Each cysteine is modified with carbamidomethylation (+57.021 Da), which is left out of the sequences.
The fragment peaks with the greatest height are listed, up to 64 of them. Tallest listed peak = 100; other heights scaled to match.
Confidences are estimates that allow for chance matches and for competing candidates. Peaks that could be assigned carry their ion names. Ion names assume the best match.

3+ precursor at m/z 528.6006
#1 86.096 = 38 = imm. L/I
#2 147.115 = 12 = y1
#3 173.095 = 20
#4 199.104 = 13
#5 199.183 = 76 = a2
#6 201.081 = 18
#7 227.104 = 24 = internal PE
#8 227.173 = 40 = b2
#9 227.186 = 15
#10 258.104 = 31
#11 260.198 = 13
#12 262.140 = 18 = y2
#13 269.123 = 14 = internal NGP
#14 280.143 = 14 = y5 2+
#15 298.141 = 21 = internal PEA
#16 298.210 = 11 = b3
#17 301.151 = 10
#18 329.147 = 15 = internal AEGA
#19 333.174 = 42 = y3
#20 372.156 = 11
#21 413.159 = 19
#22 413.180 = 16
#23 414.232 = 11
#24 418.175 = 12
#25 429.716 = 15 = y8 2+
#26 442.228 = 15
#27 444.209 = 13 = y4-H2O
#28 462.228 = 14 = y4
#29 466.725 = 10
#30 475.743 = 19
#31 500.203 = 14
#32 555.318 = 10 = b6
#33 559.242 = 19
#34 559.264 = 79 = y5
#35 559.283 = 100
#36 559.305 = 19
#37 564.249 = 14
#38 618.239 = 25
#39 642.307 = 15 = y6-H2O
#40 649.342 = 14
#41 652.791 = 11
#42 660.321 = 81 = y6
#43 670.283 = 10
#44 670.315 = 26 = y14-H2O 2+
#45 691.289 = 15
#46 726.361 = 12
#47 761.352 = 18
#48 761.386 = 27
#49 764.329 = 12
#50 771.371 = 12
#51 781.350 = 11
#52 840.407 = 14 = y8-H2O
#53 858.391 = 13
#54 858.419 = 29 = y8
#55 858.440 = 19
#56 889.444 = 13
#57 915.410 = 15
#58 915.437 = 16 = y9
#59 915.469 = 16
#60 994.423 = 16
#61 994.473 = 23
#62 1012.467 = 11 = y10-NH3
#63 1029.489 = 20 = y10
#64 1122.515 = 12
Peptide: IIAEGANGPTTPEADK
Posterior probability: 99%
Calculated mass: 1582.7839 Da; Precursor mass error: -2.5 ppm; Explained intensity: 49%; Backbone bonds with an ion: 11 of 15; Measured neutral mass: 1582.780 Da; Residues whose order the peaks leave open: E4-A6, P9-T10

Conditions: The sample was obtained from Homo sapiens. Deep one-shot shotgun proteome profiling of an adult human dermal fibroblast cell line using a two-meter monolithic silica C18 capillary column without prefractionation. Triplicate measurements were merged to build a customised protein database for a project on iPS cells. The digesting enzyme was trypsin. Spectrometer: TripleTOF 5600.